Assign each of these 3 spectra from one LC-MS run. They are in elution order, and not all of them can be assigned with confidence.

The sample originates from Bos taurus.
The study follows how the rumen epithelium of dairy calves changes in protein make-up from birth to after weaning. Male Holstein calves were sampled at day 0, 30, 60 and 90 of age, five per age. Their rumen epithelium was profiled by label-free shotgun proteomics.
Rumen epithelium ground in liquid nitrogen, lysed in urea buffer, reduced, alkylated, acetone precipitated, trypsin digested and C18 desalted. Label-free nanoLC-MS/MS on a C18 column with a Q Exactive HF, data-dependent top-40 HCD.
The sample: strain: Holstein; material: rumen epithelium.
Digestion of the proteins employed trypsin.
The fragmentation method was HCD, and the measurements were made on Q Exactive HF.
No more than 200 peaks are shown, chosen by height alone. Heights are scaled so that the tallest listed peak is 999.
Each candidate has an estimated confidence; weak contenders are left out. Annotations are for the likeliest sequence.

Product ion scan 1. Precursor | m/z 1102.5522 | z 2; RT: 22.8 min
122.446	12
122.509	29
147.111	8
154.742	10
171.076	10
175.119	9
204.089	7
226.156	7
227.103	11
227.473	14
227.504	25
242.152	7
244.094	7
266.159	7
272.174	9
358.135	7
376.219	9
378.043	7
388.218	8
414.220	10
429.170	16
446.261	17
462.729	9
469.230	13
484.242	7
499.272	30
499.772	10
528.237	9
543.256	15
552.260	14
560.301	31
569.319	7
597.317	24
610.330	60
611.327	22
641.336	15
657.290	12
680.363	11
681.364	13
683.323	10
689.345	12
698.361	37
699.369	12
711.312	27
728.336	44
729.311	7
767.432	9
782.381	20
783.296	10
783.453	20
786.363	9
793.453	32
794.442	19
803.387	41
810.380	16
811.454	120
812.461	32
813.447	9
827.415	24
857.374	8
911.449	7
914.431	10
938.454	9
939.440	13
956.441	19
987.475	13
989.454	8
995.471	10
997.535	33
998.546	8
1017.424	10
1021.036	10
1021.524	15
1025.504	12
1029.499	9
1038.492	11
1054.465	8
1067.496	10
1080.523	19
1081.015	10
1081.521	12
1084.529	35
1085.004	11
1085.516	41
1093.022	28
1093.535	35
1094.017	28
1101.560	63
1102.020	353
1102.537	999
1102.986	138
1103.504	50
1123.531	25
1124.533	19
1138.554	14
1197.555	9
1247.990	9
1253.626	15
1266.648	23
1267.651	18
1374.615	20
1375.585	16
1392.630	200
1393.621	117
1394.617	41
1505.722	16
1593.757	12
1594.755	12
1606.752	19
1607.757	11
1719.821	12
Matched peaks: 147.111 [y1+], 226.156 [b2+], 227.103 [PE internal], 244.094 [GDA internal], 376.219 [y3+], 469.230 [PEEL internal], 484.242 [b4+], 597.317 [b5+], 610.330 [y5+], 680.363 [b6-H2O+], 681.364 [y6+], 698.361 [b6+], 699.369 [b6+ M+1], 793.453 [b7-H2O+], 794.442 [b7-NH3+], 811.454 [b7+], 812.461 [b7+ M+1], 914.431 [b18++], 938.454 [y8+], 956.441 [b19-NH3++], 989.454 [y19++], 995.471 [y9+], 1029.499 [y20-NH3++], 1093.022 [prec-H2O++], 1123.531 [y11+], 1124.533 [y11+ M+1], 1374.615 [y14-H2O+], 1375.585 [y14-NH3+], 1392.630 [y14+], 1393.621 [y14+ M+1], 1394.617 [y14+ M+2], 1505.722 [y15+], 1593.757 [b16+], 1594.755 [b16+ M+1], 1606.752 [y16+], 1607.757 [y16+ M+1], 1719.821 [y17+]
Interpretation: KPEELTIPGDAGGPC[Carbamidomethyl]APHTQK as its M+1 isotope (0.99)
Mods: carbamidomethylation on C15 | Calculated monoisotopic mass: 2202.0739 Da | Stretches of unproven order: K1-P2, P8-D10, A11-G12, P14-C15, P17-H18, T19-Q20

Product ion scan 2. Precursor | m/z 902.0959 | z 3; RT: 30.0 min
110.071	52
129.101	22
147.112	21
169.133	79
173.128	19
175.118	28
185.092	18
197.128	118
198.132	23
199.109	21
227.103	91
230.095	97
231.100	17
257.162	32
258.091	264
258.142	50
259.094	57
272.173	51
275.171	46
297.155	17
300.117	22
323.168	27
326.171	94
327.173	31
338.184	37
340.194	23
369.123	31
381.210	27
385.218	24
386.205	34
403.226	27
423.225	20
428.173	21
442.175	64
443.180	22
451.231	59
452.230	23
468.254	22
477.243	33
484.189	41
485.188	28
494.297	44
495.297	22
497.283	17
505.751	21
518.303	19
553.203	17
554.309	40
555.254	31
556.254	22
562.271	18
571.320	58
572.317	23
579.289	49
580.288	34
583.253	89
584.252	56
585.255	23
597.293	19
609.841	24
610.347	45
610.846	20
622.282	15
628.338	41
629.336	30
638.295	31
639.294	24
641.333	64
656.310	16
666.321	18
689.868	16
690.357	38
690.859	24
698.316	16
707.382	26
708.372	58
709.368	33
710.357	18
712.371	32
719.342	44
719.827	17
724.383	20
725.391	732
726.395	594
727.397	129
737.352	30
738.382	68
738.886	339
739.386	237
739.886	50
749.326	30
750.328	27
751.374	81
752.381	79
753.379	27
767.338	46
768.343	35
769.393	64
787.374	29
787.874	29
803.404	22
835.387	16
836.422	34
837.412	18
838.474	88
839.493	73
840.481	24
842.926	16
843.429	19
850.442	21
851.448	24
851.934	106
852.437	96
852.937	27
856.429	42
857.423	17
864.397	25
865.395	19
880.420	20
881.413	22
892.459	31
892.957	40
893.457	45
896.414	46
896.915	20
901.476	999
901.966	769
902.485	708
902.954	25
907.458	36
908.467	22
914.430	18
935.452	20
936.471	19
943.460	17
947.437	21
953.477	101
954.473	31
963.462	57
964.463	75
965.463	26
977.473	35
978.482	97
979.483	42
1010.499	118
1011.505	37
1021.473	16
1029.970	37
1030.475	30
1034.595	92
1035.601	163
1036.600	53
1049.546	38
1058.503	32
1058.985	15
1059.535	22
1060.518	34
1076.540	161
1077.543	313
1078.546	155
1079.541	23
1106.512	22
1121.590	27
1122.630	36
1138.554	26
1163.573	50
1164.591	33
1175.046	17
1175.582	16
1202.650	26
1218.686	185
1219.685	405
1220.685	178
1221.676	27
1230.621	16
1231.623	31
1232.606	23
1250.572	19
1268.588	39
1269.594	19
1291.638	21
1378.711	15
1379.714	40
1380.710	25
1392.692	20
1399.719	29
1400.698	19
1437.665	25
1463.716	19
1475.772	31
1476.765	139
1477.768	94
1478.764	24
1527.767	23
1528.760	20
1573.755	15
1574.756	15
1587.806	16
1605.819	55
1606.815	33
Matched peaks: 110.071 [imm. H], 173.128 [a2+], 175.118 [y1+], 338.184 [b3+], 451.231 [y3+], 452.230 [y3+ M+1], 562.271 [b5-H2O+], 666.321 [y5+], 719.342 [y6-H2O+], 737.352 [y6+], 836.422 [y7+], 907.458 [y8+], 908.467 [y8+ M+1], 943.460 [b8+], 1163.573 [y11+], 1291.638 [y12+], 1392.692 [y13+], 1463.716 [y14+]
Interpretation: TVHQNSIYHC[Carbamidomethyl]ATQGQAAVAQSFER as its M+1 isotope (0.65)

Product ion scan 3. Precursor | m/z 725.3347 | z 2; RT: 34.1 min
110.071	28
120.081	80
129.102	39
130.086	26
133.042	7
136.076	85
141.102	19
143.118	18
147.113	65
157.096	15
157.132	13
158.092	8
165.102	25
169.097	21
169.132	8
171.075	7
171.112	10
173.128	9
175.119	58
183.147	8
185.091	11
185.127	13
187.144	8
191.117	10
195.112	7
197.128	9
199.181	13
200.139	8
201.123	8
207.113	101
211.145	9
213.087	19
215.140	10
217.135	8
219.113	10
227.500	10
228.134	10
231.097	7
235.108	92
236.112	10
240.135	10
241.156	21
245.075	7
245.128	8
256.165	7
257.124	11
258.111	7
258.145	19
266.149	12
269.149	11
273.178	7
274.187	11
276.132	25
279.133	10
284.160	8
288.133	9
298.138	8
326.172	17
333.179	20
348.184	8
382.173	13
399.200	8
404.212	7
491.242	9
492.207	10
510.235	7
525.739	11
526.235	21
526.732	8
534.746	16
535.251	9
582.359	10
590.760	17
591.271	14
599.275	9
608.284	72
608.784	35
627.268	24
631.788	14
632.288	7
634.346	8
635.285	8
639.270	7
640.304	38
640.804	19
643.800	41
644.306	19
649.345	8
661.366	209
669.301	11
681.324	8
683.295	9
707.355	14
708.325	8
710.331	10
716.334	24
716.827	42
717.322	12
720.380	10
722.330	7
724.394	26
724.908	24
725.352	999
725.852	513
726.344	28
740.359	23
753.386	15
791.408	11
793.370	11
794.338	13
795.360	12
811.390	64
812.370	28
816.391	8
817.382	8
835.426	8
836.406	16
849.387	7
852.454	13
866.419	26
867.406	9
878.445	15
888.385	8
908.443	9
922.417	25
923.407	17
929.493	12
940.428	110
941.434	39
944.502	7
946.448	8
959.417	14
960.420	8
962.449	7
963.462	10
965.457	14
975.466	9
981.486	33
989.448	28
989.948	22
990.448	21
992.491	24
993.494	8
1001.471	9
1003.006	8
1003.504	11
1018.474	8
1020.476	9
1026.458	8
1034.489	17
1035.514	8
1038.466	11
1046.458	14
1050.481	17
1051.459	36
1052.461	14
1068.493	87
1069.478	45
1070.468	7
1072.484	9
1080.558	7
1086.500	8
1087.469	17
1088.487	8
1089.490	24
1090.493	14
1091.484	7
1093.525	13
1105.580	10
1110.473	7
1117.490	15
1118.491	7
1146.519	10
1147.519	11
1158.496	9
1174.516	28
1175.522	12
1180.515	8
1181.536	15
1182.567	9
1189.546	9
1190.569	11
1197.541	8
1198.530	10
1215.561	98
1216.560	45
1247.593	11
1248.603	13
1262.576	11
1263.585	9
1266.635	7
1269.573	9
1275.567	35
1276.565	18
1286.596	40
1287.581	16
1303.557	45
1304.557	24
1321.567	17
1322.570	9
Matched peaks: -
Interpretation: no peptide assigned